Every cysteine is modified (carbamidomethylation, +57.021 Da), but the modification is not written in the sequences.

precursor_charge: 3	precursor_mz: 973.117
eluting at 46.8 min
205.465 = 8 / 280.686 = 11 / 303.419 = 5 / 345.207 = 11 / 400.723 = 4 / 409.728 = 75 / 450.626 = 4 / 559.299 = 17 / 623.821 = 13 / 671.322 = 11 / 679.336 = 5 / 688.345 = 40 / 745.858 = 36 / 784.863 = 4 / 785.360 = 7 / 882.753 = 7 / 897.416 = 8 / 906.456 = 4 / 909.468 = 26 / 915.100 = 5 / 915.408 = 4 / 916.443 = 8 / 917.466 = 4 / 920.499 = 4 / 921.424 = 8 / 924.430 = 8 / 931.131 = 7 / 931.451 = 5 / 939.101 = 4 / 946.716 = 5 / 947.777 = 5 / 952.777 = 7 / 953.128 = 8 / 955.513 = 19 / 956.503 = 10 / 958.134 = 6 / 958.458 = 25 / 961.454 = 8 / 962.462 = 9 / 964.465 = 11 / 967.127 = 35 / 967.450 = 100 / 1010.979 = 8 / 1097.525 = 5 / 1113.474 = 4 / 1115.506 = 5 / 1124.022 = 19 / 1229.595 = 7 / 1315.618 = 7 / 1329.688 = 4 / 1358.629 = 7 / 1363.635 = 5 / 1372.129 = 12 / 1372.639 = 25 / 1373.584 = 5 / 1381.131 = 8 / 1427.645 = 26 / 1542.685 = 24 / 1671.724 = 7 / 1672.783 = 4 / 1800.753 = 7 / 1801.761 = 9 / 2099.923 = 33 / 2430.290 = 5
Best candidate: ASNGNARPETVTNDDEEALDEETKRR (confidence 90%)
Calculated mass: 2916.3445 Da
Bonds covered: 11 of 25
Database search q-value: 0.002
Protein: RNA-binding protein 25 (RBM25, P49756)
Location: 178-203
Protein's organism: Homo sapiens
Measured neutral mass: 2916.329 Da
Fragment annotation: y4++ 280.686 | y5++ +E 345.207 | y6++ +E 409.728 | y9++ +ALD 559.299 | y10++ +E 623.821 | y11++ +E 688.345 | y12++ +D 745.858 | y17++ 1010.979 | y19++ +PE 1124.022 | b7+ 671.322 | b9+ +PE 897.416 | b11+ +TV 1097.525 | b14+ +TND 1427.645 | b15+ +D 1542.685 | b16+ +E 1671.724 | b17+ +E 1800.753 | b20+ +ALD 2099.923 | b25++ 1372.129 | y6-H2O++ 400.723 | y7-NH3+ 916.443 | y10-NH3+ 1229.595 | y11-H2O++ 679.336 | y19-NH3++ 1115.506 | precursor-H2O+++ 967.127 | precursor-NH3+++ 967.450 | b25++ 13C 1372.639 | b17+ 13C 1801.761

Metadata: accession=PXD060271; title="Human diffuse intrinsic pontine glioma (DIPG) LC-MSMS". The biological material was derived from Homo sapiens. Enzyme used for proteolysis: trypsin. Acquisition: HCD on Q Exactive HF.